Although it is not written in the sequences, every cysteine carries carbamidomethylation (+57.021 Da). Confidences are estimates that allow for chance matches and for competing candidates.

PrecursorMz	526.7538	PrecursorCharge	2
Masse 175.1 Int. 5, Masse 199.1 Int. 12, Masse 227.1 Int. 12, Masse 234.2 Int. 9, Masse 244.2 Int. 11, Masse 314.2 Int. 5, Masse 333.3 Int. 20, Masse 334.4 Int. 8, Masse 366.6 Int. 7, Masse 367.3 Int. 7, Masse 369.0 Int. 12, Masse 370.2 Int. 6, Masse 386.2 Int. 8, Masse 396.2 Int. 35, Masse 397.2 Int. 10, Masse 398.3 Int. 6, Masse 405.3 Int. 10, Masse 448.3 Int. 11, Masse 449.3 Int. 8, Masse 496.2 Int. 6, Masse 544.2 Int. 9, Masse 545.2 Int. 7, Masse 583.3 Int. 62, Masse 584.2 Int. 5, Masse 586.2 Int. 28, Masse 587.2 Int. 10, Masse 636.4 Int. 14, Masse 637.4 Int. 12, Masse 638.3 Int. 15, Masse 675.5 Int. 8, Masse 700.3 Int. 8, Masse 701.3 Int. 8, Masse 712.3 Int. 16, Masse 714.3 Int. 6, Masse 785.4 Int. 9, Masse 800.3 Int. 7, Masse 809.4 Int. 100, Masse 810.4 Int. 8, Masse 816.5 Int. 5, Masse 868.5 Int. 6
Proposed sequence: SGVPESYASR
Confidence in the match: 99%
Modified residues: none
Error: -0.4 ppm
Explained intensity: 53%
Taxon: Bdellovibrio bacteriovorus
Annotation: 175.1 y1 | 333.3 y3 | 496.2 y4 | 583.3 y5 | 712.3 y6 | 809.4 y7 | 405.3 y7++ | 244.2 b3 | 396.2 y7-H2O++ | 227.1 b3-NH3 | 584.2 y5 13C | 810.4 y7 13C

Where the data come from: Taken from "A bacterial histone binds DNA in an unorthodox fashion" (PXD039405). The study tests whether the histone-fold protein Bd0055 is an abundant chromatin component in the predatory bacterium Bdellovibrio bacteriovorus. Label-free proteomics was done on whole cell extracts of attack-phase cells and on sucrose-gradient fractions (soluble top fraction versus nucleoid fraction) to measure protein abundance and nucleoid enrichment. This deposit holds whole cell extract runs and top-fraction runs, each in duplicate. Conditions of this sample: organism: Bdellovibrio bacteriovorus; material: cells; extract: sucrose gradient top fraction (soluble cytosolic proteins); method: LTQ Orbitrap Velos, CID, 120 min stepped gradient. Protease: trypsin. The spectra were recorded with CID fragmentation. Low-resolution MS/MS; allow 0.5 m/z on fragment masses.